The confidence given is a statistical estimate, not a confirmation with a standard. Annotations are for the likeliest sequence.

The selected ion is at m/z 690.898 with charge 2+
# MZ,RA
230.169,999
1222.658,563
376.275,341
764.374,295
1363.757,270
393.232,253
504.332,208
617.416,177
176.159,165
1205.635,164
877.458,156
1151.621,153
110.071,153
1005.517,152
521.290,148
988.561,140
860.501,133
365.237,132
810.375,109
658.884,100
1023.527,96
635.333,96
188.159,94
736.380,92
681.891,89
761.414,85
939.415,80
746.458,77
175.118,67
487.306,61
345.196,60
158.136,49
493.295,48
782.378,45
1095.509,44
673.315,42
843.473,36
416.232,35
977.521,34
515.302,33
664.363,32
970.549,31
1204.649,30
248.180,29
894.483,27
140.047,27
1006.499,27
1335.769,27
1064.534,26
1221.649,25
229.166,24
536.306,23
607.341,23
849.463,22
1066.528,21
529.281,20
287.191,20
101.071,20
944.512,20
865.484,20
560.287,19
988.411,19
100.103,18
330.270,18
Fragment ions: 376.28 y1, 504.33 y2, 617.42 y3, 746.46 y4, 860.50 y5, 988.56 y6, 393.23 b1, 521.29 b2, 635.33 b3, 764.37 b4, 877.46 b5, 1005.52 b6, 487.31 y2-17, 843.47 y5-17, 970.55 y6-18, 365.24 a1, 493.30 a2, 607.34 a3, 736.38 a4, 849.46 a5, 977.52 a6, 681.89 precursor-18^2, 101.07 Imm-Q, 230.17 intact tag
Peptide call: (+229.16)-YQNELQK(+229.16)
ID confidence: high
Mods: a TMT 6/10/11-plex tag on the N-terminus and a TMT 6/10/11-plex tag on K7; Elemental formula: C56[13C]8H103N13[15N]2O18; Calculated mass: 1379.7815 Da; From protein: Lipoxygenase domain-containing protein (NEMVEDRAFT_v1g145353, A7T4A3); Position in protein: 418-424; Species: Nematostella vectensis; Observed mass: 1379.781 Da; Residues the ladder does not order: none

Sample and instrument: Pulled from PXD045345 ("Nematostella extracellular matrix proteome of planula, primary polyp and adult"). organism=Nematostella vectensis. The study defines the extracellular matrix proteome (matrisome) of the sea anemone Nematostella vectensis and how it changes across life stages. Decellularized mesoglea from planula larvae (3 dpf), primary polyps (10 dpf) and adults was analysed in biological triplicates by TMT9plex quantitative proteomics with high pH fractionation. The sample: material: decellularized mesoglea (extracellular matrix). enzyme=trypsin. Instrument | Q Exactive.